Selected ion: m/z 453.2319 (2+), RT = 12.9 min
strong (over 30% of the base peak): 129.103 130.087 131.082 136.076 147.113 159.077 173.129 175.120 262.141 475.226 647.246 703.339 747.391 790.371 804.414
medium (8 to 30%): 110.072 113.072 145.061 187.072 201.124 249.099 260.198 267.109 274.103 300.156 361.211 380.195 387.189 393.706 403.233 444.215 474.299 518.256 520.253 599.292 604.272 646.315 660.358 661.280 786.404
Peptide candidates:
1. TGSGELVDK - 99%
Chemical formula: C37H64N10O16
Matched intensity: 46%
Observed mass: 904.449 Da
Assignments:
| m/z | ion |
|---|---|
| 129.103 | y1-H2O |
| 159.077 | b2 |
| 131.082 | a2 |
| 147.113 | y1 |
| 262.141 | y2 |
| 747.391 | y7 |
| 804.414 | y8 |
| 130.087 | y1-NH3 |
| 361.211 | y3 |
| 660.358 | y6 |
| 474.299 | y4 |
| 274.103 | int. SGE |
| 300.156 | int. GEL |
| 387.189 | int. SGEL |
| 393.706 | y8-H2O²⁺ |
| 786.404 | y8-H2O |

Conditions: Cleavage enzyme: trypsin. Precursor fragmentation: HCD.